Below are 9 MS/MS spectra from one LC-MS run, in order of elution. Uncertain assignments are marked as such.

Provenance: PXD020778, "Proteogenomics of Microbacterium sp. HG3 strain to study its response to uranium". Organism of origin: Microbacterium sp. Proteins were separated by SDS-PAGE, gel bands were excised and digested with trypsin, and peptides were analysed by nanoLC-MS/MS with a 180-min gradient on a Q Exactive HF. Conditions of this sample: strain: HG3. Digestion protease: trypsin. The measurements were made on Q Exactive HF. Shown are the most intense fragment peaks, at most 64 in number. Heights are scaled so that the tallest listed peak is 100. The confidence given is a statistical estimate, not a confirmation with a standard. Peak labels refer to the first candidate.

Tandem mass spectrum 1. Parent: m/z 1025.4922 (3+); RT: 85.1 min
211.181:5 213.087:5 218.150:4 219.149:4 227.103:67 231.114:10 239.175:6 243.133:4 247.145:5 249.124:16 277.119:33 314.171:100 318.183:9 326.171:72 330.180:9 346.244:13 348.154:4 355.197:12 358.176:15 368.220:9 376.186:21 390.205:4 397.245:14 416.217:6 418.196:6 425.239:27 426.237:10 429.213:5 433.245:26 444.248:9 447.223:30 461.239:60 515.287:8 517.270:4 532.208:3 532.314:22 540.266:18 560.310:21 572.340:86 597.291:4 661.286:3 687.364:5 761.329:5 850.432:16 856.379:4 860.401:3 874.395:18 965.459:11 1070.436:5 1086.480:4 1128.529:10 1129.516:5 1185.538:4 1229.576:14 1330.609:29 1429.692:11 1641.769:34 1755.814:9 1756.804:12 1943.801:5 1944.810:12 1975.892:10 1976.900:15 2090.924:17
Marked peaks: y2+ at 218.150, y3+ at 346.244, y5+ at 572.340, y6+ at 687.364, y7+ at 850.432, y8+ at 965.459, y9+ at 1128.529, y10+ at 1229.576, y11+ at 1330.609, y12+ at 1429.692, y14+ at 1641.769, y15+ at 1755.814, y17+ at 1975.892, y18+ at 2090.924, b3+ at 314.171, b4+ at 461.239, b5+ at 560.310, y19-H2O++ at 1086.480, a4+ at 433.245, a5+ at 532.314, int(PD) at 213.087, int(FV-CO) at 219.149, int(PE) at 227.103, int(IE) at 243.133, int(FV) at 247.145, int(EF-CO) at 249.124, int(EF) at 277.119, int(VPE) at 326.171, int(PEK) at 355.197, int(EFV-H2O) at 358.176, int(EFV) at 376.186, int(IEF) at 390.205, int(VPEV) at 425.239, int(PEKA) at 426.237, int(PEVVN(deam)) at 540.266, int(PEVVN(deam)G) at 597.291, y15+ 13C at 1756.804, y17+ 13C at 1976.900
Likeliest peptide: AIEFVPEVVN(deam)GYNPDVTTYDYDPEKAK
Match probability: 0.95
Chemical formula: C140H204N30O48 | Calculated monoisotopic mass: 3073.4444 Da | Order not fixed by the main ion series: A1-E3, P6-V9, G11-Y12, P14-D15, P23-E24, A26-K27

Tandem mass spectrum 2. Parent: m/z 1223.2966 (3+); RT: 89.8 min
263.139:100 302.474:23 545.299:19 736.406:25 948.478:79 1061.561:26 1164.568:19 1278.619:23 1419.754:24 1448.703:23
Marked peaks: y6+ at 736.406, y8+ at 948.478, y9+ at 1061.561, y12+ at 1419.754, int(YV) at 263.139
Likeliest peptide: GAGPHKDYVLLDC(cam)THLGAEVLETKLPDITEFAR isolated at M+2
Match probability: 0.60

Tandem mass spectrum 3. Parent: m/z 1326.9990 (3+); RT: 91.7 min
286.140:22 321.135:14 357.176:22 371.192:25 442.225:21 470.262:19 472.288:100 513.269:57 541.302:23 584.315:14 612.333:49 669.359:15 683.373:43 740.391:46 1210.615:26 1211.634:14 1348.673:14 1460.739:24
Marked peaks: y4+ at 472.288, y12+ at 1210.615, y14+ at 1460.739, b3+ at 286.140, b4+ at 357.176, b5+ at 470.262, b6+ at 541.302, b7+ at 612.333, b8+ at 683.373, b9+ at 740.391, int(ADAL) at 371.192
Likeliest peptide: VADALAAAGLVETPSFPFTTEAQNDLHGSASGEHLPSIR isolated at M+2
Match probability: 0.85
Chemical formula: C174H270N48O59 | Calculated monoisotopic mass: 3975.9603 Da | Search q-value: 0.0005 | Order not fixed by the main ion series: V1-D3, L10-D25, L26-H27, G28-L35, P36-R39

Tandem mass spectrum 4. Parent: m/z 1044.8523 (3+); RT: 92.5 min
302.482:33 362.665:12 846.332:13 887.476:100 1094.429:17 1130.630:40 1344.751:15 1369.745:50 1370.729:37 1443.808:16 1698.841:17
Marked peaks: y8+ at 887.476, y13+ at 1369.745, y17+ at 1698.841, b7+ at 846.332, b9+ at 1094.429
Likeliest peptide: RC(cam)DEEGVTM(ox)ILLSGANPSGQLPMGSLVQR isolated at M+1
Match probability: 0.60

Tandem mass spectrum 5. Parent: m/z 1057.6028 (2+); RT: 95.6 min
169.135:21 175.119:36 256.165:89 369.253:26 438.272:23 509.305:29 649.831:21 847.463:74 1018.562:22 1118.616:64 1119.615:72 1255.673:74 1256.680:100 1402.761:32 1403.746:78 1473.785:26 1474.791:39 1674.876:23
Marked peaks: y1+ at 175.119, y7+ at 847.463, y10+ at 1118.616, y11+ at 1255.673, y12+ at 1402.761, y13+ at 1473.785, b3+ at 256.165, b4+ at 369.253, b6-H2O+ at 509.305, y10+ 13C at 1119.615, y11+ 13C at 1256.680, y13+ 13C at 1474.791
Likeliest peptide: AAILASLAFHTAVPLEAVYR isolated at M+1
Match probability: 0.90
Chemical formula: C99H157N25O26 | Calculated monoisotopic mass: 2112.1732 Da | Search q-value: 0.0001 | Order not fixed by the main ion series: A1-I3, A5-L7, T11-V13, P14-Y19

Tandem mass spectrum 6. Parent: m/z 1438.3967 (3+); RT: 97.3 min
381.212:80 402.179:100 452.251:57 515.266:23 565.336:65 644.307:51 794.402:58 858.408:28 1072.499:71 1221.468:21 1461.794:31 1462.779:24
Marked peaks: y3+ at 381.212, y4+ at 452.251, y5+ at 565.336, y7+ at 794.402, y13+ at 1461.794, b3+ at 402.179, b4+ at 515.266, b5+ at 644.307, b7+ at 858.408, b9+ at 1072.499
Likeliest peptide: THYLEVDVDGDRTEIPELQGLTRPDLVLLNDNDLAYAK isolated at M+2
Match probability: 0.45
Alternatives: THYLEVDVDGDRTEIPELQGLTRPDLVLLN(deam)DNDLAYAK isolated at M+1, 0.25; THYLEVDVDGDRTEIPELQGLTRPDLVLLNDN(deam)DLAYAK isolated at M+1, 0.10; THYLEVDVDGDRTEIPELQ(deam)GLTRPDLVLLNDNDLAYAK isolated at M+1, 0.10

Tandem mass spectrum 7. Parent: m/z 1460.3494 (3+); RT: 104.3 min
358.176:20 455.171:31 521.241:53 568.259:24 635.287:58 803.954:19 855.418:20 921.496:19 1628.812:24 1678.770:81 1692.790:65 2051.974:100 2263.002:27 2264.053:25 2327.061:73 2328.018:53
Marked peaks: y14+ at 1692.790, y19+ at 2327.061, b4+ at 455.171, b5+ at 568.259, b15+ at 1678.770, b18+ at 2051.974, int(PPY) at 358.176, int(PPYY) at 521.241, int(PPYYN) at 635.287
Likeliest peptide: DAMHIPITDAQLEENPYLPPYYNPGPQDETIQYM(ox)LER isolated at M+1
Match probability: 0.55

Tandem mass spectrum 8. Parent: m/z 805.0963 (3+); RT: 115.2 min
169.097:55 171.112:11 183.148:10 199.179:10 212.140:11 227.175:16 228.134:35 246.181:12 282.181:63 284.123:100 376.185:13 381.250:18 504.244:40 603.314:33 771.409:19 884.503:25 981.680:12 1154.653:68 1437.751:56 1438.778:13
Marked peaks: no ion series assigned
Likeliest peptide: unknown

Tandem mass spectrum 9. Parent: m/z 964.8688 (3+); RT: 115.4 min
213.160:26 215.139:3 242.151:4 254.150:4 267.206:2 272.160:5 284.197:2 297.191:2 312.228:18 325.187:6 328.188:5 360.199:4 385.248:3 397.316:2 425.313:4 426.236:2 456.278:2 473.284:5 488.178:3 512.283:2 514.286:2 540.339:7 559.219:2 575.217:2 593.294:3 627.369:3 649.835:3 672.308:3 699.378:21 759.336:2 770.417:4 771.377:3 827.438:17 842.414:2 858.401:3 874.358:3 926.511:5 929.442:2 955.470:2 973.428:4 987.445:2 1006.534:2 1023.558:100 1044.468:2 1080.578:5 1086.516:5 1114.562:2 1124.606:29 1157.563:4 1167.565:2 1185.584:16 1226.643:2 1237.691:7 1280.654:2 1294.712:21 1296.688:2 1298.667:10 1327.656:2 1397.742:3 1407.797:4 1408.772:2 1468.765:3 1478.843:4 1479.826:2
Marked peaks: y9+ at 1023.558, y9++ at 512.283, y10+ at 1124.606, y11+ at 1237.691, y9-NH3+ at 1006.534
Likeliest peptide: QSAWLVIRAAAERAEITVDVSPHTLR isolated at M+3
Match probability: 0.50